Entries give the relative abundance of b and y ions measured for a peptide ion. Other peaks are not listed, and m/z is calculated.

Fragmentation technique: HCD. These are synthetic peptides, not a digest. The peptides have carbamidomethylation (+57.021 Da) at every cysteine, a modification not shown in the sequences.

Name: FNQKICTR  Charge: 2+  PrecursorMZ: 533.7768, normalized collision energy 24
<pre>
pic 175.119 / 12 = y1
pic 262.119 / 43 = b2
pic 276.167 / 8 = y2
pic 390.177 / 34 = b3
pic 403.221 / 37 = y6²⁺
pic 436.197 / 61 = y3
pic 460.243 / 80 = y7²⁺
pic 518.272 / 12 = b4
pic 549.281 / 100 = y4
pic 631.356 / 21 = b5
pic 677.376 / 81 = y5
pic 805.435 / 59 = y6
pic 892.435 / 4 = b7
</pre>

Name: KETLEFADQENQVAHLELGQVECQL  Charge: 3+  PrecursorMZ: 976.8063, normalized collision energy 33
<pre>
pic 132.102 / 20 = y1
pic 258.145 / 25 = b2
pic 260.160 / 83 = y2
pic 359.193 / 21 = b3
pic 420.191 / 90 = y3
pic 472.277 / 23 = b4
pic 549.234 / 9 = y4
pic 601.319 / 49 = b5
pic 648.302 / 5 = y5
pic 717.331 / 24 = b12²⁺
pic 748.382 / 38 = y13²⁺
pic 748.388 / 38 = b6
pic 766.865 / 7 = b13²⁺
pic 802.384 / 6 = b14²⁺
pic 812.412 / 7 = y14²⁺
pic 819.425 / 33 = b7
pic 870.913 / 49 = b15²⁺
pic 927.455 / 36 = b16²⁺
pic 934.452 / 44 = b8
pic 946.466 / 7 = y8
pic 991.976 / 100 = b17²⁺
pic 1048.518 / 39 = b18²⁺
pic 1062.510 / 13 = b9
pic 1077.029 / 33 = b19²⁺
pic 1141.058 / 76 = b20²⁺
pic 1164.550 / 6 = y20²⁺
pic 1190.593 / 18 = b21²⁺
pic 1255.114 / 14 = b22²⁺
</pre>

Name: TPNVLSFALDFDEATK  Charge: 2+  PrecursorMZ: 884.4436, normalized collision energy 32
<pre>
pic 147.113 / 17 = y1
pic 199.108 / 37 = b2
pic 313.151 / 23 = b3
pic 412.219 / 60 = b4
pic 525.303 / 34 = b5
pic 563.267 / 16 = y5
pic 710.336 / 21 = y6
pic 825.362 / 32 = y7
pic 938.447 / 33 = y8
pic 1009.484 / 41 = y9
pic 1156.552 / 44 = y10
pic 1243.584 / 100 = y11
pic 1356.668 / 72 = y12
pic 1455.737 / 21 = y13
pic 1569.780 / 15 = y14
</pre>

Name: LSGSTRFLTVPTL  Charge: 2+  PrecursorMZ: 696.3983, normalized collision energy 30
<pre>
pic 132.102 / 3 = y1
pic 201.123 / 4 = b2
pic 233.150 / 17 = y2
pic 258.145 / 1 = b3
pic 330.202 / 100 = y3
pic 429.271 / 4 = y4
pic 431.743 / 1 = b8²⁺
pic 482.267 / 2 = b9²⁺
pic 531.801 / 1 = b10²⁺
pic 580.327 / 1 = b11²⁺
pic 602.326 / 2 = b6
pic 749.394 / 2 = b7
pic 862.478 / 6 = b8
pic 963.526 / 13 = b9
pic 1047.620 / 1 = y9
pic 1062.594 / 76 = b10
pic 1134.652 / 1 = y10
pic 1191.673 / 3 = y11
pic 1260.695 / 1 = b12
pic 1278.705 / 2 = y12
</pre>

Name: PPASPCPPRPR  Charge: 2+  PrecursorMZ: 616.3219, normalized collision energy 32
<pre>
pic 175.119 / 21 = y1
pic 195.113 / 7 = b2
pic 266.150 / 7 = b3
pic 272.172 / 9 = y2
pic 353.182 / 20 = b4
pic 440.235 / 6 = y7²⁺
pic 483.751 / 9 = y8²⁺
pic 519.269 / 9 = y9²⁺
pic 567.795 / 100 = y10²⁺
pic 610.265 / 5 = b6
pic 622.378 / 11 = y5
pic 782.409 / 7 = y6
pic 879.462 / 24 = y7
pic 960.472 / 8 = b9
pic 966.494 / 6 = y8
pic 1037.531 / 9 = y9
pic 1134.584 / 12 = y10
</pre>